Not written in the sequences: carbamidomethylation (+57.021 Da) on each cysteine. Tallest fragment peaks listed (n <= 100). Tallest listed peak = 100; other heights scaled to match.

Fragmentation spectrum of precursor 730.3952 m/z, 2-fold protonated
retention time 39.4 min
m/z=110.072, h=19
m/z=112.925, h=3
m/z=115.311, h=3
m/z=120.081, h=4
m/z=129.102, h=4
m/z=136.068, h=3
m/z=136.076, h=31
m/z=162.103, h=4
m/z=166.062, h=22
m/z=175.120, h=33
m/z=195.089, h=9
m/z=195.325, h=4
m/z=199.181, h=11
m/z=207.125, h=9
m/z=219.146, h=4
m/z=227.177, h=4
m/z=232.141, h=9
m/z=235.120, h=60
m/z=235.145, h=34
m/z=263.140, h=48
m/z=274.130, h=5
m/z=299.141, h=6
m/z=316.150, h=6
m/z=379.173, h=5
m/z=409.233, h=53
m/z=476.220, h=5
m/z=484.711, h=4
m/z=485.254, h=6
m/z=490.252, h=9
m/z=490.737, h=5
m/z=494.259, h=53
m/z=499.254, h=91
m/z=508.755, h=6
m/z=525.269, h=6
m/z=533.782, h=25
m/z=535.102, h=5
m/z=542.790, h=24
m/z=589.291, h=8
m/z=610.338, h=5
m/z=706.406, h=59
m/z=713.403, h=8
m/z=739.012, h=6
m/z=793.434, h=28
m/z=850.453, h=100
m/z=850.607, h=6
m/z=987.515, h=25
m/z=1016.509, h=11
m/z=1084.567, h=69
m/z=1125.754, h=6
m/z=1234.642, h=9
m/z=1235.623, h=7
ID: VYLPHGSPTVPHR (very high)
Matched intensity: 71% | Bonds covered: 8 of 12 | From protein: Protein fuzzy homolog (FUZ, Q9BT04) | Residues: 222-234 | Residues the ladder does not order: V1-Y2, P8-V10, P11-H12
Peak identities: 110.072 = imm H, 136.076 = imm Y, 175.120 = y1, 195.089 = int(HG), 207.125 = int(PH-28), 235.120 = int(PH), 235.145 = a2, 263.140 = b2, 379.173 = int(PHGS), 409.233 = y3, 485.254 = y9-18^2, 494.259 = y9^2, 533.782 = y10-18^2, 542.790 = y10^2, 610.338 = b5, 706.406 = y6, 793.434 = y7, 850.453 = y8, 987.515 = y9, 1084.567 = y10

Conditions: In terms of species, the sample is from Homo sapiens. Spectra were acquired by HCD fragmentation.